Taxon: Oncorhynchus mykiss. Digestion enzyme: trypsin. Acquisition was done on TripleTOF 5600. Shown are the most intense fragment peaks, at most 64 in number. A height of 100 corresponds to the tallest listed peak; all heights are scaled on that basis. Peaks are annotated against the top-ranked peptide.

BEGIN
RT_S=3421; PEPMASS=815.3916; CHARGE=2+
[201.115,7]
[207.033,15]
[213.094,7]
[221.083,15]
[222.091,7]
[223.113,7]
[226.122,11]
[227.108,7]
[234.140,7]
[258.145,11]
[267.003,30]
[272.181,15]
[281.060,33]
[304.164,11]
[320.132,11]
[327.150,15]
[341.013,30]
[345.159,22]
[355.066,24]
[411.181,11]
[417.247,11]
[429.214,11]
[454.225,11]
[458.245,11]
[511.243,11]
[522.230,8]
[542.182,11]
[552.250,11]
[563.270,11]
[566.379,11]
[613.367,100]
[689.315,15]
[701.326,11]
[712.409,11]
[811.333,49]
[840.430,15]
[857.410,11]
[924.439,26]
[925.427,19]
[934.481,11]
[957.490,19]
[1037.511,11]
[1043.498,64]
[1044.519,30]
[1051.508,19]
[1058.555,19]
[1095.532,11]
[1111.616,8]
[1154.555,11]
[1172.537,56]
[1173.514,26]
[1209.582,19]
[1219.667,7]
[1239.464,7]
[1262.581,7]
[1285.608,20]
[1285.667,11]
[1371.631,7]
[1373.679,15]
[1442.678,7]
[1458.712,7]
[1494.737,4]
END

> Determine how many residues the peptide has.
Length: 14 residues.

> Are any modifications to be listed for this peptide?
None.

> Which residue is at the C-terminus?
The residue is arginine (R).

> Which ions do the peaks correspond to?
  304.164 y(2) +ER
  417.247 y(3) +I
  613.367 y(5) +PV
  429.214 y(7)^2 +ED
  1043.498 y(9) +GE
  1172.537 y(10) +E
  1285.608 y(11) +L
  345.159 b(3) +SAW
  458.245 b(4) +L
  1154.555 y(10)-H2O
  327.150 b(3)-H2O

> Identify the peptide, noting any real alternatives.
1. SAWLEGEEDPVIER, probability 0.99

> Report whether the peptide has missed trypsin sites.
Count: 0.

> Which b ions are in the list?
b3 and b4.